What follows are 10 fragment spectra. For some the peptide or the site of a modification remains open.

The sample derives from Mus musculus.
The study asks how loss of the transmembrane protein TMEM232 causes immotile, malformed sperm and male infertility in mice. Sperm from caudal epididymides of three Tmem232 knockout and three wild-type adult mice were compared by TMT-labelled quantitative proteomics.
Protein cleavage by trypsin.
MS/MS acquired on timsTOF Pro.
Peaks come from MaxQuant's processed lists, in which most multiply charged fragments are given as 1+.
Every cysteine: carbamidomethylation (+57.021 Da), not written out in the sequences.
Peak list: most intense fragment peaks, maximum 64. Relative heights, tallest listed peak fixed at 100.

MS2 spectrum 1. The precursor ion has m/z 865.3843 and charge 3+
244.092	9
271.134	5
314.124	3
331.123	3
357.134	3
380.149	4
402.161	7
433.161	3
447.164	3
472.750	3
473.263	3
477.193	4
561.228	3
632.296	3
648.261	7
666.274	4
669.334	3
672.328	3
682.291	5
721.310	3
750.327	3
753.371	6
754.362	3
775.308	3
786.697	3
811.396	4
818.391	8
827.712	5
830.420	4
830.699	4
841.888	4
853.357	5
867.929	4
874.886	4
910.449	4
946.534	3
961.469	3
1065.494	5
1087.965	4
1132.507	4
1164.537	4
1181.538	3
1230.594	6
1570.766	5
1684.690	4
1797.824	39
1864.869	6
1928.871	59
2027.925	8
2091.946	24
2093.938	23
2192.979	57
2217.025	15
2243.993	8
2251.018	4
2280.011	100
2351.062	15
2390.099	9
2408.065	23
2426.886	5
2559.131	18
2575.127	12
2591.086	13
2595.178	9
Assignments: 910.45 [y8] | 753.37 [y12^2] | 1797.82 [y14] | 1928.87 [y15] | 2091.95 [y16] | 2192.98 [y17] | 2280.01 [y18] | 2351.06 [y19] | 2408.07 [y20] | 244.09 [b3] | 402.16 [b5] | 666.27 [b7] | 1684.69 [b14] | 1570.77 [y13-64] | 1864.87 [y15-64] | 2027.93 [y16-64] | 2390.10 [y20-18] | 648.26 [b7-18]
Leading candidate: DAGASTYMYEFEYRPSFVSAM(+15.99)R
Est. probability: 0.55
Competing matches: DAGASTYMYEFEYRP(+15.99)SFVSAMR - 0.35

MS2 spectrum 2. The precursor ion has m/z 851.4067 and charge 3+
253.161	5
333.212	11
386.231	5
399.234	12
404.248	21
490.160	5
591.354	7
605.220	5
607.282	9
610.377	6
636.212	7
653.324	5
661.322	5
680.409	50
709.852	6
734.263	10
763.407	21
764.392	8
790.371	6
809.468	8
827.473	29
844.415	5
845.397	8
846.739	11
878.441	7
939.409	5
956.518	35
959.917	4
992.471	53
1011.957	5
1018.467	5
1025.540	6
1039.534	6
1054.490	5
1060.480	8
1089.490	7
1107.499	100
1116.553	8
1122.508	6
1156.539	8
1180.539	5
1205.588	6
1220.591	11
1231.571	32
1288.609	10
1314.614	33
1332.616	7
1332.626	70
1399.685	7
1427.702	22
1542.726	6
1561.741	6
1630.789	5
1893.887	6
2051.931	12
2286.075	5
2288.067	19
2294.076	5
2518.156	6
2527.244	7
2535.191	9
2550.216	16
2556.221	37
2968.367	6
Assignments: 333.21 [y3] | 404.25 [y4] | 763.41 [y7] | 878.44 [y8] | 992.47 [y9] | 1107.50 [y10] | 1220.59 [y11] | 661.32 [y12^2] | 399.23 [b3] | 680.41 [b6] | 827.47 [b7] | 956.52 [b8] | 1116.55 [b9] | 1231.57 [b10] | 1332.63 [b11] | 959.92 [b16^2] | 1089.49 [y10-18] | 591.35 [b5-18] | 809.47 [b7-18] | 607.28 [b10-18^2] | 1314.61 [b11-18] | 1427.70 [b12-18] | 1542.73 [b13-18] | 845.40 [prec-18^3] | 490.16 [internal NN(+0.98)EM]
Leading candidate: EIRPLAFECDTLDNN(+0.98)EMVASVK
Est. probability: 0.85
Competing matches: EIRPLAFECDTLDN(+0.98)NEMVASVK - 0.10
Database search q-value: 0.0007

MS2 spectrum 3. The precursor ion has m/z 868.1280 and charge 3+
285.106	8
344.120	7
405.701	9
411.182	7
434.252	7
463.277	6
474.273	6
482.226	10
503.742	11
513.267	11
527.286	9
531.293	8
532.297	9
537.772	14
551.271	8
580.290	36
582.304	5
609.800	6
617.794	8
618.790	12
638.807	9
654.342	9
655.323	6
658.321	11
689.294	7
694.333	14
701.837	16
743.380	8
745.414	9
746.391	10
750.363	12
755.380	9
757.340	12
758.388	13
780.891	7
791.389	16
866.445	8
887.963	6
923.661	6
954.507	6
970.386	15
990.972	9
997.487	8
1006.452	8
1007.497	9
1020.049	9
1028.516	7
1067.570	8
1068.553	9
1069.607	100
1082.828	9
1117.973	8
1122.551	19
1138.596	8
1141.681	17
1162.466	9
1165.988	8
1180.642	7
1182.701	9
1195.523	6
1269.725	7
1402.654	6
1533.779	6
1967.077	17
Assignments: 474.27 [y4] | 531.29 [y5] | 745.41 [y7] | 1069.61 [y10] | 1182.70 [y11] | 1269.73 [y12] | 580.29 [b5] | 791.39 [b7] | 503.74 [b9^2] | 617.79 [b11^2] | 1533.78 [b14] | 954.51 [y18-18^2] | 1068.55 [y20-18^2] | 551.27 [b10-18^2] | 658.32 [b12-18^2] | 1402.65 [b13-18] | 701.84 [b13-18^2] | 758.39 [b14-18^2]
Leading candidate: HTPLMPNQSIDVSLPLNTLGPVMK
Est. probability: 0.90
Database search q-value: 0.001
Specificity: one end was not made by the enzyme

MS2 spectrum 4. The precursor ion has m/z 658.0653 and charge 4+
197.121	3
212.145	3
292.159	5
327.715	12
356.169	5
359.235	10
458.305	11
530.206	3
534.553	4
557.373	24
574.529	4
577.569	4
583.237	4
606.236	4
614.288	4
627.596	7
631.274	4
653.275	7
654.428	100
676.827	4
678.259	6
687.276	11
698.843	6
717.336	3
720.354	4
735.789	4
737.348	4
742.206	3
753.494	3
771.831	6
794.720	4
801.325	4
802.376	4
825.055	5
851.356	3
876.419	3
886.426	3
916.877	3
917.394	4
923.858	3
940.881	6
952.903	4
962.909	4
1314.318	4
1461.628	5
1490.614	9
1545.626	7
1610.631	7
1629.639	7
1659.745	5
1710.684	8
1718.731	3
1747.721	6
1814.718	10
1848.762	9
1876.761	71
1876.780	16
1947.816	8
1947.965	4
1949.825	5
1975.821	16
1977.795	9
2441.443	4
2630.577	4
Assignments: 359.24 [y3] | 458.31 [y4] | 557.37 [y5] | 654.43 [y6] | 327.72 [y6^2] | 753.49 [y7] | 802.38 [b7] | 917.39 [b8] | 1747.72 [b16] | 1876.76 [b17] | 1975.82 [b18] | 735.79 [b13-18^2] | 1947.82 [a18]
Leading candidate: TFSHELSDFGLESTTGEVPVVAIR, carrying a calcium ion in place of two protons (+37.947 Da) at an undetermined site
Est. probability: 0.40
Competing matches: something else - 0.60

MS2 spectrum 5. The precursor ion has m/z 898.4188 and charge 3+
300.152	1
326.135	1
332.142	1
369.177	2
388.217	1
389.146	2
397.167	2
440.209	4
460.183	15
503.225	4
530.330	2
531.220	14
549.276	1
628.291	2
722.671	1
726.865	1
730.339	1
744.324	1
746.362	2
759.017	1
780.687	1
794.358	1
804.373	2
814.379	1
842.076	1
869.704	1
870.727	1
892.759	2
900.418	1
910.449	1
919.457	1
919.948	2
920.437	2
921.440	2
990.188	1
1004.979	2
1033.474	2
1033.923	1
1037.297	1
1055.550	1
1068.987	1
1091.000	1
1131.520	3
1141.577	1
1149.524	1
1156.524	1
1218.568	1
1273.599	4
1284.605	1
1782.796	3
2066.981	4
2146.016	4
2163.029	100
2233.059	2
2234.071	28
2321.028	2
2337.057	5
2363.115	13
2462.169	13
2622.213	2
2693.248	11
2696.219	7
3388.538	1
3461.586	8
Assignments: 530.33 [y5] | 814.38 [y16^2] | 919.46 [y18^2] | 1004.98 [y20^2] | 1033.47 [y21^2] | 2163.03 [y22] | 2234.07 [y23] | 2363.12 [y24] | 2462.17 [y25] | 2622.21 [y26] | 460.18 [b4] | 531.22 [b5] | 910.45 [y18-18^2] | 2146.02 [y22-17] | 503.23 [a5] | 892.76 [prec-17^3] | 2693.25 [prec] | 389.15 [internal CVE]
Leading candidate: ACVEAPGGNPICSLHDQGAGGN(+0.98)GNVLK
Est. probability: 0.85
Competing matches: something else - 0.15

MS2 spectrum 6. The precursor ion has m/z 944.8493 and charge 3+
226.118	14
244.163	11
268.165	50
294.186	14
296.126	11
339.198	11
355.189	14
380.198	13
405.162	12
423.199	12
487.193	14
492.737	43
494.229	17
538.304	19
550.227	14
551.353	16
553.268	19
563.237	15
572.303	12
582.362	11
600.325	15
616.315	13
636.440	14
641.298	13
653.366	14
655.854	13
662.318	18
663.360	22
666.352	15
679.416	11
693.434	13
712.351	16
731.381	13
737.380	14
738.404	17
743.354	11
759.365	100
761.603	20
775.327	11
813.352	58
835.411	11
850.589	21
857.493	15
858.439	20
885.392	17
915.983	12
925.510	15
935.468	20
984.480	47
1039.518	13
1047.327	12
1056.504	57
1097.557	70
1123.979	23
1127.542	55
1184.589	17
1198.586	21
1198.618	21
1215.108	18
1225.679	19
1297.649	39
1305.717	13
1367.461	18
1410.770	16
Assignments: 244.16 [y2] | 553.27 [y5] | 666.35 [y6] | 737.38 [y7] | 1056.50 [y10] | 1127.54 [y11] | 1198.59 [y12] | 1297.65 [y13] | 915.98 [y18-17^2] | 1305.72 [b12-18] | 268.17 [internal PVA] | 339.20 [internal PQL] | 423.20 [internal LHGD] | 551.35 [internal PQLVL]
Leading candidate: LLPVASEFQPQLVLVAAGFDALHGDPK
Est. probability: 0.90
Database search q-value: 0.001
Specificity: one end was not made by the enzyme

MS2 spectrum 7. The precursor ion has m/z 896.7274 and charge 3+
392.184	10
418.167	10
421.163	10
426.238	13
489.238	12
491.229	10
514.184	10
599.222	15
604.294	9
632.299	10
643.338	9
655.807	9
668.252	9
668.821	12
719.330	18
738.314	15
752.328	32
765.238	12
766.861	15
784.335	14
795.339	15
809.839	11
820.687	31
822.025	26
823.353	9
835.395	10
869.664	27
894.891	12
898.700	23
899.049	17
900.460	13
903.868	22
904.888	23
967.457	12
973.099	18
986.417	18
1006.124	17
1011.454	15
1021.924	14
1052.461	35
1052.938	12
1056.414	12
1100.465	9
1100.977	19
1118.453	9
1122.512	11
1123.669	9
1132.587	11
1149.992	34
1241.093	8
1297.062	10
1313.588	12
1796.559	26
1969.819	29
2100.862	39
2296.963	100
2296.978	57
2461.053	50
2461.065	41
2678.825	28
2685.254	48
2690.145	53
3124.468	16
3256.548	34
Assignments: 752.33 [y12^2] | 809.84 [y13^2] | 1969.82 [y16] | 2100.86 [y17] | 1100.47 [y18^2] | 2296.98 [y19] | 820.69 [y20^3] | 392.18 [b3] | 489.24 [b4] | 491.23 [internal YPVM]
Leading candidate: VEYPVMYSTDPEN(+0.98)GHMFNCIQR
Est. probability: 0.50
Competing matches: VEYPVMYSTDPENGHMFN(+0.98)CIQR - 0.10; something else - 0.40

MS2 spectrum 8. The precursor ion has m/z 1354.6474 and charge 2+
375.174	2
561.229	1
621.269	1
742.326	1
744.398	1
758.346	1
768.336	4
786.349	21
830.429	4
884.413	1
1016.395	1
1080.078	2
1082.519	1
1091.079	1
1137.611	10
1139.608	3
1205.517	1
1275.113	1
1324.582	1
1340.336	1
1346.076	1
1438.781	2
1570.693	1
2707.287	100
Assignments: 830.43 [y7] | 1137.61 [y10] | 1275.11 [y22^2] | 786.35 [b7] | 1570.69 [b14] | 375.17 [b4-18] | 768.34 [b7-18] | 2707.29 [prec]
Leading candidate: GTSFMYVPEEQEATPPLSPEQEIK via the M+1 peak
Est. probability: 0.60
Competing matches: something else - 0.40

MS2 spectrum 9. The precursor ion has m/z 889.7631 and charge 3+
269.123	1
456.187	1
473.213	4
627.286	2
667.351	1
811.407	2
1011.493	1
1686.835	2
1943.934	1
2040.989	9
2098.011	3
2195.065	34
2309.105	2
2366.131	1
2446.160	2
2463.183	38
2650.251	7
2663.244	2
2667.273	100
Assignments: 667.35 [y7] | 811.41 [y9] | 1686.84 [y19] | 1943.93 [y22] | 2040.99 [y23] | 2098.01 [y24] | 2195.07 [y25] | 2309.11 [y26] | 2366.13 [y27] | 2463.18 [y28] | 473.21 [b5] | 627.29 [b7] | 2446.16 [y28-17] | 456.19 [b5-17] | 2667.27 [prec] | 269.12 [internal PGN]
Leading candidate: GFPGNPGPP(+15.99)GSP(+15.99)GAAGHQGAIGSP(+15.99)GPAGPR
Est. probability: 0.35
Competing matches: something else - 0.65

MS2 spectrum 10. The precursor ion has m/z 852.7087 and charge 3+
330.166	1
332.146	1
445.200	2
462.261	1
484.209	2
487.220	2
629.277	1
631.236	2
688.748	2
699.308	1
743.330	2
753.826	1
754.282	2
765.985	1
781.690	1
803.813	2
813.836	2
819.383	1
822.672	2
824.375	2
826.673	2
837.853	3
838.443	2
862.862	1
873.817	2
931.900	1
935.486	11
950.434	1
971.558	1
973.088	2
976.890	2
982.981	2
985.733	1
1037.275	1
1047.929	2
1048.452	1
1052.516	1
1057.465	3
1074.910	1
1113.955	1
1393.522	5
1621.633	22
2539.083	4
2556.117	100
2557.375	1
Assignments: 838.44 [y7] | 935.49 [y8] | 330.17 [b3] | 1393.52 [b13] | 1621.63 [b15] | 1048.45 [y19-17^2] | 2556.12 [prec]
Leading candidate: TDLNPDNLQGGDDLDPNYVLSSR plus a calcium ion in place of two protons (+37.947 Da), site not determined
Est. probability: 0.40
Competing matches: something else - 0.60